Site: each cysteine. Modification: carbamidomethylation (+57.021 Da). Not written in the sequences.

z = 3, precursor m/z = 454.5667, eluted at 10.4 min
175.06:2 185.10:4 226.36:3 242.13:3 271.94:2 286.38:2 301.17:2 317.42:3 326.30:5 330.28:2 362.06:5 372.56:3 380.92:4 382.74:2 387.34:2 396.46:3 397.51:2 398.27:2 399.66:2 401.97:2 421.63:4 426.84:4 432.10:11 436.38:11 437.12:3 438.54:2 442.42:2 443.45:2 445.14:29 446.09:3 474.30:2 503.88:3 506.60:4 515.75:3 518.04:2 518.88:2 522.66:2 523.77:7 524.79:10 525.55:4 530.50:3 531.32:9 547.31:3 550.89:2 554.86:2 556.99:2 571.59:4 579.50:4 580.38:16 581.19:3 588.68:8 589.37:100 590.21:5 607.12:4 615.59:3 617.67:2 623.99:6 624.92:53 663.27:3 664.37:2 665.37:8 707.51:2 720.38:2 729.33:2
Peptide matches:
1. LAECQTKVDAAR (prob. 0.99)
Chemical formula: C55H96N18O20S | Calculated monoisotopic mass: 1360.6769 Da | Error: +1.0 ppm | Bond coverage: 7 of 11 | Source protein: Acyl-CoA dehydrogenase (acdA_1, A0A136WBL6) | Observed mass: 1360.678 Da | Stretches of unproven order: Q5-K7, D9-A11
Labelled peaks:
y1	175.06
b2	185.10
y4	432.10
y8++	445.14
b4	474.30
y9++	524.79
y5	531.32
y10-H2O++	580.38
y10++	589.37
y11++	624.92

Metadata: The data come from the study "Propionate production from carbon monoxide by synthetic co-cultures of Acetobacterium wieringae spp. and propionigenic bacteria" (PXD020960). The study covers Acetobacterium wieringae and Anaerotignum neopropionicum DSM 3847. Conditions of this sample: strain: Acetobacterium wieringae strain JM + Anaerotignum neopropionicum DSM 3847; material: cell pellet; treatment: carbon monoxide with 20 mM acetate; medium: basal medium with 1 mM formate, 0.1 g/L yeast extract, 20 mM acetate, CO/N2/CO2 (50:30:20) headspace; time: day 4; extract: SDS lysate, in-gel trypsin digest; fraction: gel slice 2. The digestion used trypsin. MS instrument: LTQ Orbitrap | fragmentation: CID. Expect fragment mass errors of up to 0.5 m/z.